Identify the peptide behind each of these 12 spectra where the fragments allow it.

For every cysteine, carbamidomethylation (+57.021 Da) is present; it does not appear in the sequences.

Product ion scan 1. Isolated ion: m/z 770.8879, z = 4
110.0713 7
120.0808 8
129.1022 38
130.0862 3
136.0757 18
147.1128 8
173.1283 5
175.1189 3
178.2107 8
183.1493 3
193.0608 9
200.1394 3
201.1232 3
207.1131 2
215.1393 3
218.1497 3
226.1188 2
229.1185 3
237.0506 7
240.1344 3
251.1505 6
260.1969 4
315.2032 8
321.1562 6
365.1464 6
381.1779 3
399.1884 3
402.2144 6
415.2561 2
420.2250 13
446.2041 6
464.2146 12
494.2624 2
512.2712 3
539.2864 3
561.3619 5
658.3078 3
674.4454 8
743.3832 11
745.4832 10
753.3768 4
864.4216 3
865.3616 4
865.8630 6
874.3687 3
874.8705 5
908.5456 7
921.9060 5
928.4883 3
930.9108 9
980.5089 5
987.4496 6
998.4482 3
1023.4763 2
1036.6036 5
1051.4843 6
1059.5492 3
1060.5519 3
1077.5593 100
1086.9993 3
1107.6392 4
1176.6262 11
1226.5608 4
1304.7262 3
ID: none found
Observed mass: 3079.522 Da

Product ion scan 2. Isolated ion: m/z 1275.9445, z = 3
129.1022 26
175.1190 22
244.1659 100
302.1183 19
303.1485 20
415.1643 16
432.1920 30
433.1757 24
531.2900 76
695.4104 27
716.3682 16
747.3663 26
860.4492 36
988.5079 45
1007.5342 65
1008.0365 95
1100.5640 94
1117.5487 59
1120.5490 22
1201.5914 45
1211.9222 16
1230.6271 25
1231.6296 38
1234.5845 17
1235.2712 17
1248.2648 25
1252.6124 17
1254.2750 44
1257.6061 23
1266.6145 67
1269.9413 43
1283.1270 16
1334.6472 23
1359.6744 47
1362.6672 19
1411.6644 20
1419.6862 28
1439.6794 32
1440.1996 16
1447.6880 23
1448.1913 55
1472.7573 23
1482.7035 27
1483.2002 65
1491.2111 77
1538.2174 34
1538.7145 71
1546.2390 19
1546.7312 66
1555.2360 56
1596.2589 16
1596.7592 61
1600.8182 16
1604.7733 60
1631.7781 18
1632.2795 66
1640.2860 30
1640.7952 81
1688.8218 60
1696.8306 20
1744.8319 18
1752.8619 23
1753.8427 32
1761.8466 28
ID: unknown
Observed mass: 3824.812 Da

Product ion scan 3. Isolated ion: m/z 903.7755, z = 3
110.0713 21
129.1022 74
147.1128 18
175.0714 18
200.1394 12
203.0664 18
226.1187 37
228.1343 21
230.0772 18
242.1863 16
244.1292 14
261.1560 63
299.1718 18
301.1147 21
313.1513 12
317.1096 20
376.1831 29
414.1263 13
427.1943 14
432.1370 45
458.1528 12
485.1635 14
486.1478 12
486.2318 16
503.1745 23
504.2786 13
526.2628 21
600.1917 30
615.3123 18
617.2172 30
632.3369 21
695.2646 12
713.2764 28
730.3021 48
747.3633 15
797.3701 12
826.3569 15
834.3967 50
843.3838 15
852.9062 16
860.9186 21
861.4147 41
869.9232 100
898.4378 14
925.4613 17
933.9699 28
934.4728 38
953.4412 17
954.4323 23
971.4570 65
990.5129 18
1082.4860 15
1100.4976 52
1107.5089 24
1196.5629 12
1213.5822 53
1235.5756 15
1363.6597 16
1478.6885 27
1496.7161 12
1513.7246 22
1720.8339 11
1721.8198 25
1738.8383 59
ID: DSNN(deam)ANILKPQSNVLEHSDQKDNK, very likely, 85%; else DSN(deam)NANILKPQSNVLEHSDQKDNK, long shot, 10%
The site of the modification is ambiguous.
Formula: C111H181N35O44
Observed mass: 2708.305 Da
Residues whose order the peaks leave open: D1-S2, K9-Q11, S12-V14, E16-H17
What each peak is, taking the likeliest candidate:
110.0713 21 imm. H
129.1022 74 y1-H2O
147.1128 18 y1
175.0714 18 a2
200.1394 12 int(NI-CO)
203.0664 18 b2
226.1187 37 int(PQ)
228.1343 21 int(NI)
230.0772 18 int(NN(deam))
242.1863 16 int(LK)
244.1292 14 y2-NH3
261.1560 63 y2
299.1718 18 int(ANI)
301.1147 21 int(NN(deam)A)
313.1513 12 int(PQS)
317.1096 20 b3
376.1831 29 y3
414.1263 13 b4-H2O
427.1943 14 int(PQSN)
432.1370 45 b4
458.1528 12 unassigned
485.1635 14 b5-H2O
486.1478 12 b5-NH3
486.2318 16 int(QKDN)
503.1745 23 b5
504.2786 13 y4
526.2628 21 int(PQSNV)
600.1917 30 b6-NH3
615.3123 18 y5-NH3
617.2172 30 b6
632.3369 21 y5
695.2646 12 unassigned
713.2764 28 b7-NH3
730.3021 48 b7
747.3633 15 y6
797.3701 12 unassigned
826.3569 15 b8-NH3
834.3967 50 y7
843.3838 15 b8
852.9062 16 unassigned
860.9186 21 unassigned
861.4147 41 b16-NH3²⁺
869.9232 100 unassigned
898.4378 14 unassigned
925.4613 17 y16-NH3²⁺
933.9699 28 y16²⁺
934.4728 38 y16²⁺ M+1
953.4412 17 unassigned
954.4323 23 unassigned
971.4570 65 unassigned
990.5129 18 y17²⁺
1082.4860 15 y9-H2O
1100.4976 52 y9
1107.5089 24 unassigned
1196.5629 12 unassigned
1213.5822 53 y10
1235.5756 15 unassigned
1363.6597 16 unassigned
1478.6885 27 unassigned
1496.7161 12 unassigned
1513.7246 22 y13
1720.8339 11 unassigned
1721.8198 25 unassigned
1738.8383 59 unassigned

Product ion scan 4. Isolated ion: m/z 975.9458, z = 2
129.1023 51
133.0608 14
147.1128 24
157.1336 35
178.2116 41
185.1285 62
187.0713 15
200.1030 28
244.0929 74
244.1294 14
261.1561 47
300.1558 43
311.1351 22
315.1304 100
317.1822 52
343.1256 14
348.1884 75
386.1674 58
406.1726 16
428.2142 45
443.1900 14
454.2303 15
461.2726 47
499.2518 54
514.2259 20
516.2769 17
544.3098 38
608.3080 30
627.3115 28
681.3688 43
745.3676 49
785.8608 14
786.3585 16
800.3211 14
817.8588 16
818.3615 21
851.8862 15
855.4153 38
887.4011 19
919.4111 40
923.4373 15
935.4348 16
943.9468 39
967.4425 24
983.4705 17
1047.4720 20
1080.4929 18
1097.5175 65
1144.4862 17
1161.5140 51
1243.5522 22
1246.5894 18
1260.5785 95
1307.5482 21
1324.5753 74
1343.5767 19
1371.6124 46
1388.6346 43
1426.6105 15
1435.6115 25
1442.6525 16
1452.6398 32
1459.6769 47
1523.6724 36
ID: none found
Observed mass: 1949.877 Da

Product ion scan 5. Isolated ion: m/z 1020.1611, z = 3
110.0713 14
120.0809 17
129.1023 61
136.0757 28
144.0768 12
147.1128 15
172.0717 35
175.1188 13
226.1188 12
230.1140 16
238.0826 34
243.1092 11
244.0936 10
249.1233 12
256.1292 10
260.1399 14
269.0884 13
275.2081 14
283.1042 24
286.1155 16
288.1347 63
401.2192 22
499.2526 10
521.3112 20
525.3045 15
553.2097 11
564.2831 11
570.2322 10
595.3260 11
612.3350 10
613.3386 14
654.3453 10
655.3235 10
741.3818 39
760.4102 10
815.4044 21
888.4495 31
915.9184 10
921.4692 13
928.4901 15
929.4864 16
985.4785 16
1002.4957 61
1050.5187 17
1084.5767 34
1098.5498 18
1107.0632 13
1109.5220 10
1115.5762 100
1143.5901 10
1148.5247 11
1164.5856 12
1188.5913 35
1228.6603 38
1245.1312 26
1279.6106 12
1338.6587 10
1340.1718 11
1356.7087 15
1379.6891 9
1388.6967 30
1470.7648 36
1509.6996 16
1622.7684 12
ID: (ac)-Q(deam)N(deam)PWIYLNEEEKNQILNFSESYKK, very likely, 90%; else (ac)-QN(deam)PWIYLNEEEKNQILNFSESYKK via the M+1 peak, long shot, 10%
Formula: C139H204N32O46
Observed mass: 3057.461 Da
Residues whose order the peaks leave open: Q1-W4, N8-K12, S21-Y22
What each peak is, taking the likeliest candidate:
110.0713 14 unassigned
120.0809 17 imm. F
129.1023 61 y1-H2O
136.0757 28 imm. Y
144.0768 12 unassigned
147.1128 15 y1
172.0717 35 unassigned
175.1188 13 unassigned
226.1188 12 unassigned
230.1140 16 unassigned
238.0826 34 unassigned
243.1092 11 int(NQ)
244.0936 10 int(NE)
249.1233 12 unassigned
256.1292 10 unassigned
260.1399 14 unassigned
269.0884 13 unassigned
275.2081 14 y2
283.1042 24 unassigned
286.1155 16 unassigned
288.1347 63 unassigned
401.2192 22 unassigned
499.2526 10 unassigned
521.3112 20 unassigned
525.3045 15 y4
553.2097 11 unassigned
564.2831 11 unassigned
570.2322 10 unassigned
595.3260 11 unassigned
612.3350 10 unassigned
613.3386 14 unassigned
654.3453 10 y5
655.3235 10 unassigned
741.3818 39 y6
760.4102 10 unassigned
815.4044 21 unassigned
888.4495 31 y7
915.9184 10 b14²⁺
921.4692 13 unassigned
928.4901 15 unassigned
929.4864 16 unassigned
985.4785 16 y8-NH3
1002.4957 61 y8
1050.5187 17 y17²⁺
1084.5767 34 unassigned
1098.5498 18 y9-NH3
1107.0632 13 y18²⁺
1109.5220 10 unassigned
1115.5762 100 y9
1143.5901 10 unassigned
1148.5247 11 unassigned
1164.5856 12 unassigned
1188.5913 35 y19²⁺
1228.6603 38 y10
1245.1312 26 y20²⁺
1279.6106 12 unassigned
1338.6587 10 unassigned
1340.1718 11 unassigned
1356.7087 15 y11
1379.6891 9 unassigned
1388.6967 30 unassigned
1470.7648 36 y12
1509.6996 16 unassigned
1622.7684 12 unassigned

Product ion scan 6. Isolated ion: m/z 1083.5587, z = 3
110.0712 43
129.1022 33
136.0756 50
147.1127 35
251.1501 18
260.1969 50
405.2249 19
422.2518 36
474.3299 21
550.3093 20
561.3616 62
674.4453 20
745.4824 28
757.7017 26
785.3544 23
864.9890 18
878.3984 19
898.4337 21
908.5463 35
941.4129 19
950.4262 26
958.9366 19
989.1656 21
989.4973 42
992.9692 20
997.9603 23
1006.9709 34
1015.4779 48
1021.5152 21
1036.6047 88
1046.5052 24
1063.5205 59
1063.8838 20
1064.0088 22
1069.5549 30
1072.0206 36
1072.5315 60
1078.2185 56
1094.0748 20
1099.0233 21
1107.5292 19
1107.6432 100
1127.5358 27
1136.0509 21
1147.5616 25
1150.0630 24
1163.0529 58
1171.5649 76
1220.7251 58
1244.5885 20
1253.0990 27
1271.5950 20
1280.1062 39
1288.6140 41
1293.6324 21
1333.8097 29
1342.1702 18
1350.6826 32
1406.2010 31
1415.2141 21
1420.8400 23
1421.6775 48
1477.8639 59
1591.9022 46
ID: (ac)-KIHQNNGLDTENNHNGSLLAGAYAISTLIK, near certain, 99%
Formula: C140H226N42O47
Observed mass: 3247.654 Da
Residues whose order the peaks leave open: K1-I2, H3-Q4, N5-D9, T10-N13, G21-A22, T27-L28
What each peak is:
110.0712 43 imm. H
129.1022 33 y1-H2O
136.0756 50 imm. Y
147.1127 35 y1
251.1501 18 int(IH)
260.1969 50 y2
405.2249 19 unassigned
422.2518 36 unassigned
474.3299 21 y4
550.3093 20 unassigned
561.3616 62 y5
674.4453 20 y6
745.4824 28 y7
757.7017 26 unassigned
785.3544 23 unassigned
864.9890 18 y17²⁺
878.3984 19 unassigned
898.4337 21 unassigned
908.5463 35 y8
941.4129 19 unassigned
950.4262 26 unassigned
958.9366 19 unassigned
989.1656 21 y28³⁺
989.4973 42 y28³⁺ M+1
992.9692 20 unassigned
997.9603 23 unassigned
1006.9709 34 unassigned
1015.4779 48 unassigned
1021.5152 21 unassigned
1036.6047 88 y10
1046.5052 24 unassigned
1063.5205 59 unassigned
1063.8838 20 unassigned
1064.0088 22 unassigned
1069.5549 30 unassigned
1072.0206 36 unassigned
1072.5315 60 unassigned
1078.2185 56 unassigned
1094.0748 20 y21²⁺
1099.0233 21 unassigned
1107.5292 19 unassigned
1107.6432 100 y11
1127.5358 27 unassigned
1136.0509 21 unassigned
1147.5616 25 unassigned
1150.0630 24 unassigned
1163.0529 58 unassigned
1171.5649 76 unassigned
1220.7251 58 y12
1244.5885 20 unassigned
1253.0990 27 unassigned
1271.5950 20 unassigned
1280.1062 39 unassigned
1288.6140 41 unassigned
1293.6324 21 unassigned
1333.8097 29 y13
1342.1702 18 y26-NH3²⁺
1350.6826 32 y26²⁺
1406.2010 31 y27-NH3²⁺
1415.2141 21 unassigned
1420.8400 23 y14
1421.6775 48 unassigned
1477.8639 59 y15
1591.9022 46 y16

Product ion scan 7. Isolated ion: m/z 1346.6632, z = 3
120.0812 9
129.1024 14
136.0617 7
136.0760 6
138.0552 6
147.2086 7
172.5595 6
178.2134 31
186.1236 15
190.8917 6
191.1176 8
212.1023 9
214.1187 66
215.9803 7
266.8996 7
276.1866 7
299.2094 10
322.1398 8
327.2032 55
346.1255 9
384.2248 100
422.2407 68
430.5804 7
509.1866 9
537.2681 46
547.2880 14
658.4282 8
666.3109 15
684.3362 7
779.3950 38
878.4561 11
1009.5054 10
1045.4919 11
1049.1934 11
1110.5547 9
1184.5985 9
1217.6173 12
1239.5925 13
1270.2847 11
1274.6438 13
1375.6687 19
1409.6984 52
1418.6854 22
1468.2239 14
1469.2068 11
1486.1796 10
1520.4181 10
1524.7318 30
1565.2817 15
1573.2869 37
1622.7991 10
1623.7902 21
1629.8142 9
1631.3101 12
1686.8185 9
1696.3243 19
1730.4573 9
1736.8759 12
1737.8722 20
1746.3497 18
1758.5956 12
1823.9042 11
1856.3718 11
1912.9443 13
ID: none found
Observed mass: 4036.968 Da

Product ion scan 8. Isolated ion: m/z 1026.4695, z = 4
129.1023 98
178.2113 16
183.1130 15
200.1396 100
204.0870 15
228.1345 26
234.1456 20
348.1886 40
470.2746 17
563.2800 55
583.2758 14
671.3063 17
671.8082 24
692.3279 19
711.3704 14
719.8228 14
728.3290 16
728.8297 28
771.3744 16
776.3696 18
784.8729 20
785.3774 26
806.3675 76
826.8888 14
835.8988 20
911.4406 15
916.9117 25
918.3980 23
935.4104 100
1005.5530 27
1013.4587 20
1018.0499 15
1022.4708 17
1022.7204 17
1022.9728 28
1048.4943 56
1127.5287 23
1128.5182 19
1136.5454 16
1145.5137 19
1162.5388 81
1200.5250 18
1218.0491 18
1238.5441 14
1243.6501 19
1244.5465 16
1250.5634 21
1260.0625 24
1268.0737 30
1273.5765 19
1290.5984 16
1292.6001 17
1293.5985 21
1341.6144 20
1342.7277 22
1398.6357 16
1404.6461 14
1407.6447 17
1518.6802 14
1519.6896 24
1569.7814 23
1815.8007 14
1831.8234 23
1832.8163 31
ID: unassigned
Observed mass: 4101.849 Da

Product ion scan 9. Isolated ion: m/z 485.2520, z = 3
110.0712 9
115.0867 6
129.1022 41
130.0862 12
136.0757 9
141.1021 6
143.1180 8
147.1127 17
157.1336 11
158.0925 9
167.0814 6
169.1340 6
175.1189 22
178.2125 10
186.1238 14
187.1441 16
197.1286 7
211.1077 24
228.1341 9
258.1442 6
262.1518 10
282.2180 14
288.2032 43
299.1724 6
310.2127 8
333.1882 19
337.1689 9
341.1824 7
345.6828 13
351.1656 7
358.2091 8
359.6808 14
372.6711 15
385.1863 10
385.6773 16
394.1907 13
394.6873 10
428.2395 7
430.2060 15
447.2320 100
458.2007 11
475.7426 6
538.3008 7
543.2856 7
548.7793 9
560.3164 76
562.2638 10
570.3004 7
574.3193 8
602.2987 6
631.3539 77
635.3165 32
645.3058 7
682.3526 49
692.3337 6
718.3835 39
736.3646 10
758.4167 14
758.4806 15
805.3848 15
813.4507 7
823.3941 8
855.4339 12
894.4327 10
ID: (ac)-IIN(deam)HNTSAINASR, toss-up, 55%; else (ac)-IINHN(deam)TSAINASR, toss-up, 45%
The site of the modification is ambiguous.
Observed mass: 1452.734 Da
What each peak is, taking the likeliest candidate:
110.0712 9 imm. H
115.0867 6 unassigned
129.1022 41 unassigned
130.0862 12 unassigned
136.0757 9 unassigned
141.1021 6 unassigned
143.1180 8 unassigned
147.1127 17 unassigned
157.1336 11 unassigned
158.0925 9 y1-NH3
167.0814 6 unassigned
169.1340 6 unassigned
175.1189 22 y1
178.2125 10 unassigned
186.1238 14 unassigned
187.1441 16 unassigned
197.1286 7 unassigned
211.1077 24 unassigned
228.1341 9 int(IN)
258.1442 6 unassigned
262.1518 10 y2
282.2180 14 unassigned
288.2032 43 unassigned
299.1724 6 int(AIN)
310.2127 8 unassigned
333.1882 19 y3
337.1689 9 unassigned
341.1824 7 unassigned
345.6828 13 unassigned
351.1656 7 unassigned
358.2091 8 unassigned
359.6808 14 b6-H2O²⁺
372.6711 15 unassigned
385.1863 10 unassigned
385.6773 16 unassigned
394.1907 13 unassigned
394.6873 10 unassigned
428.2395 7 unassigned
430.2060 15 y4-NH3
447.2320 100 y4
458.2007 11 unassigned
475.7426 6 unassigned
538.3008 7 unassigned
543.2856 7 y5-NH3
548.7793 9 unassigned
560.3164 76 y5
562.2638 10 unassigned
570.3004 7 unassigned
574.3193 8 unassigned
602.2987 6 unassigned
631.3539 77 y6
635.3165 32 b5
645.3058 7 unassigned
682.3526 49 unassigned
692.3337 6 unassigned
718.3835 39 y7
736.3646 10 b6
758.4167 14 unassigned
758.4806 15 unassigned
805.3848 15 b7-H2O
813.4507 7 unassigned
823.3941 8 b7
855.4339 12 unassigned
894.4327 10 b8

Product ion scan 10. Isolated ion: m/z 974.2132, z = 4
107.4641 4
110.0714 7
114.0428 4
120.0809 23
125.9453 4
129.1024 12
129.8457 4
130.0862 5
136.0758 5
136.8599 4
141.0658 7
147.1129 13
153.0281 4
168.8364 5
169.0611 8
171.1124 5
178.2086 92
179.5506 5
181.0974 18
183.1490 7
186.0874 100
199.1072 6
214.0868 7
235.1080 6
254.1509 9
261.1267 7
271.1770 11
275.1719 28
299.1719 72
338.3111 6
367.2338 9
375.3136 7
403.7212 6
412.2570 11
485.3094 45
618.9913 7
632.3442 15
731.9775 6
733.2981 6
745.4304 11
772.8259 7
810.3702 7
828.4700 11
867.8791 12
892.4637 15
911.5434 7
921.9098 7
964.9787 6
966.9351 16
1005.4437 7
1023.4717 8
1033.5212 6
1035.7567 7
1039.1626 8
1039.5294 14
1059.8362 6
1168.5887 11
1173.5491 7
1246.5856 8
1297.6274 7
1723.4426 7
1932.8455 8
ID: no peptide assigned
Observed mass: 3892.824 Da

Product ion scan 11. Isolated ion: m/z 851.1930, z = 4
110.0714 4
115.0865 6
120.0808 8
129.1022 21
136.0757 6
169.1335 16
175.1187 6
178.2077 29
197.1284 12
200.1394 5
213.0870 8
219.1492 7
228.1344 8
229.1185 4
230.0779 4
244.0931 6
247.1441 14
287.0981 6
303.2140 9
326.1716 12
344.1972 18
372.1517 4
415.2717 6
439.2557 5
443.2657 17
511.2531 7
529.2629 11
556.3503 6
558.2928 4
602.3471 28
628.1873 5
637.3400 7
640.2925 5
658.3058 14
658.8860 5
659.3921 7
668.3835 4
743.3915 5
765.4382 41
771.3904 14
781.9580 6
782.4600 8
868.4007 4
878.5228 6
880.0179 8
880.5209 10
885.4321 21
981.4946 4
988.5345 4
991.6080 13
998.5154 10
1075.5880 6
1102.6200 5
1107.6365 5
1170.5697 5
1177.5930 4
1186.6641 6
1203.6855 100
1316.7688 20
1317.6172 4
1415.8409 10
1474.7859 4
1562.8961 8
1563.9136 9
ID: N(deam)GEKVEINIGDNENDPVFVIPDILPHLDRK via the M+1 peak, very likely, 85%
Formula: C150H238N40O50
Observed mass: 3400.743 Da (M+1 peak)
Residues whose order the peaks leave open: N1-V5, G10-D11, N12-D15, P16-V17, P21-D22, H26-D28, R29-K30
What each peak is:
110.0714 4 imm. H
115.0865 6 unassigned
120.0808 8 imm. F
129.1022 21 y1-H2O
136.0757 6 unassigned
169.1335 16 int(PV-CO)
175.1187 6 unassigned
178.2077 29 unassigned
197.1284 12 int(PV)
200.1394 5 int(IN-CO)
213.0870 8 int(DP)
219.1492 7 int(VF-CO)
228.1344 8 int(IN)
229.1185 4 int(VE)
230.0779 4 int(DN)
244.0931 6 int(NE)
247.1441 14 int(VF)
287.0981 6 int(GDN)
303.2140 9 y2
326.1716 12 int(IPD)
344.1972 18 int(PVF)
372.1517 4 unassigned
415.2717 6 unassigned
439.2557 5 int(IPDI)
443.2657 17 int(PVFV)
511.2531 7 b5-H2O
529.2629 11 b5
556.3503 6 int(PVFVI)
558.2928 4 unassigned
602.3471 28 y10²⁺
628.1873 5 unassigned
637.3400 7 unassigned
640.2925 5 b6-H2O
658.3058 14 b6
658.8860 5 y11²⁺
659.3921 7 y11²⁺ M+1
668.3835 4 y5
743.3915 5 a7
765.4382 41 y6
771.3904 14 b7
781.9580 6 y13²⁺
782.4600 8 y13²⁺ M+1
868.4007 4 b8-NH3
878.5228 6 y7
880.0179 8 y15²⁺
880.5209 10 y15²⁺ M+1
885.4321 21 b8
981.4946 4 b9-NH3
988.5345 4 unassigned
991.6080 13 y8
998.5154 10 b9
1075.5880 6 unassigned
1102.6200 5 unassigned
1107.6365 5 unassigned
1170.5697 5 b11
1177.5930 4 unassigned
1186.6641 6 y10-NH3
1203.6855 100 y10
1316.7688 20 y11
1317.6172 4 unassigned
1415.8409 10 y12
1474.7859 4 unassigned
1562.8961 8 y13
1563.9136 9 y13 M+1

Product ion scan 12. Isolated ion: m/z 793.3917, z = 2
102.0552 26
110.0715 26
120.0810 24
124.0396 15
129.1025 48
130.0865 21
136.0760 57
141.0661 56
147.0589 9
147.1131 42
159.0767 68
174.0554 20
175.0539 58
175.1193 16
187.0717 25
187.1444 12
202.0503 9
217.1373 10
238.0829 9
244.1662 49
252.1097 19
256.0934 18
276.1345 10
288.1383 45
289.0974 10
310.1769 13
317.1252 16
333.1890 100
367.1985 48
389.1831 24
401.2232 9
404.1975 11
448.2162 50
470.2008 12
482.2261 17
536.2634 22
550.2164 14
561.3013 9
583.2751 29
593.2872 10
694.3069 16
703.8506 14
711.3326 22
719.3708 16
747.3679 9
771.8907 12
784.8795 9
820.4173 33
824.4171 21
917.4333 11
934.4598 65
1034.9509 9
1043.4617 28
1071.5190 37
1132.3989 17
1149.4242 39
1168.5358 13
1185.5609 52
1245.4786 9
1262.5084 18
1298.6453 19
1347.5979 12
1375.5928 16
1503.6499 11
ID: (ac)-MIINHNTSAIN(deam)ASR via the M+1 peak, near certain, 99%
Formula: C65H109N21O23S
Observed mass: 1584.769 Da (M+1 peak)
Residues whose order the peaks leave open: M1-I2, S8-A9, A12-S13
What each peak is:
102.0552 26 unassigned
110.0715 26 imm. H
120.0810 24 unassigned
124.0396 15 unassigned
129.1025 48 unassigned
130.0865 21 unassigned
136.0760 57 unassigned
141.0661 56 unassigned
147.0589 9 unassigned
147.1131 42 unassigned
159.0767 68 unassigned
174.0554 20 unassigned
175.0539 58 unassigned
175.1193 16 y1
187.0717 25 unassigned
187.1444 12 unassigned
202.0503 9 unassigned
217.1373 10 unassigned
238.0829 9 unassigned
244.1662 49 unassigned
252.1097 19 unassigned
256.0934 18 unassigned
276.1345 10 unassigned
288.1383 45 unassigned
289.0974 10 unassigned
310.1769 13 unassigned
317.1252 16 unassigned
333.1890 100 y3
367.1985 48 unassigned
389.1831 24 unassigned
401.2232 9 unassigned
404.1975 11 unassigned
448.2162 50 y4
470.2008 12 unassigned
482.2261 17 unassigned
536.2634 22 y10²⁺
550.2164 14 unassigned
561.3013 9 y5
583.2751 29 unassigned
593.2872 10 y11²⁺
694.3069 16 unassigned
703.8506 14 unassigned
711.3326 22 unassigned
719.3708 16 y7
747.3679 9 b6-H2O
771.8907 12 unassigned
784.8795 9 unassigned
820.4173 33 y8
824.4171 21 unassigned
917.4333 11 y9-NH3
934.4598 65 y9
1034.9509 9 unassigned
1043.4617 28 unassigned
1071.5190 37 y10
1132.3989 17 unassigned
1149.4242 39 unassigned
1168.5358 13 y11-NH3
1185.5609 52 y11
1245.4786 9 unassigned
1262.5084 18 unassigned
1298.6453 19 y12
1347.5979 12 unassigned
1375.5928 16 unassigned
1503.6499 11 unassigned

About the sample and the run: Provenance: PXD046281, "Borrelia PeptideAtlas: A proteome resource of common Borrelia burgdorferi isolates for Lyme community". The specimen is from Borreliella burgdorferi. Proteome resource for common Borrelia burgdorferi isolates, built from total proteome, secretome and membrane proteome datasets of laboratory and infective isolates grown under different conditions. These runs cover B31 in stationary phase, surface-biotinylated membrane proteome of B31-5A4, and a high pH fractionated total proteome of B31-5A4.